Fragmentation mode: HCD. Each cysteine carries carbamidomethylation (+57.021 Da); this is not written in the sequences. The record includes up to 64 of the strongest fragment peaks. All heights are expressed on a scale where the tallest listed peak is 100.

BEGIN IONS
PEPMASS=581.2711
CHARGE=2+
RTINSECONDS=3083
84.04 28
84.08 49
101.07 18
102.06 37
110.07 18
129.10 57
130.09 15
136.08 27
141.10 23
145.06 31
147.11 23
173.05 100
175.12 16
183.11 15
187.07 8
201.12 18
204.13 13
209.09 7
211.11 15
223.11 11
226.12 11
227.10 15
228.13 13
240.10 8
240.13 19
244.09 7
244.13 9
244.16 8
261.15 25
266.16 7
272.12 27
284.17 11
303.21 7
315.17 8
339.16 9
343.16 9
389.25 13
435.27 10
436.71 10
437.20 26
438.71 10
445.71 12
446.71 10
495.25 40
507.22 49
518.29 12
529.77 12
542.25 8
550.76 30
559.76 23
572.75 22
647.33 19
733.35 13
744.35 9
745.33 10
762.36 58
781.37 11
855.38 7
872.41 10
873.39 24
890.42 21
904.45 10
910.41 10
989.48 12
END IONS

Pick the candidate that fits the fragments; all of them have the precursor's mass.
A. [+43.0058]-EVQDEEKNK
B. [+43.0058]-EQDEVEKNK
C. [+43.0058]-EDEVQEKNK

(A)

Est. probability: 0.99
Fragment matches:
  173.05 b1
  762.36 y6
  129.10 y1-H2O
  84.08 imm K-NH3
  495.25 y8^2+
  102.06 imm E
  145.06 a1
  84.04 imm E-H2O
  272.12 b2
  437.20 y7-NH3^2+
  261.15 y2
  873.39 y7-NH3
  147.11 y1
  572.75 prec-NH3^2+
  890.42 y7
  647.33 y5
  101.07 imm Q
  130.09 y1-NH3
  228.13 int(VQ)
  389.25 y3
  518.29 y4
  445.71 y7^2+
  989.48 y8
  436.71 y7-H2O^2+
  872.41 y7-H2O
  745.33 y6-NH3
  744.35 y6-H2O
  343.16 int(VQD)
  244.13 a2
  315.17 y5-H2O^2+
  244.09 int(QD)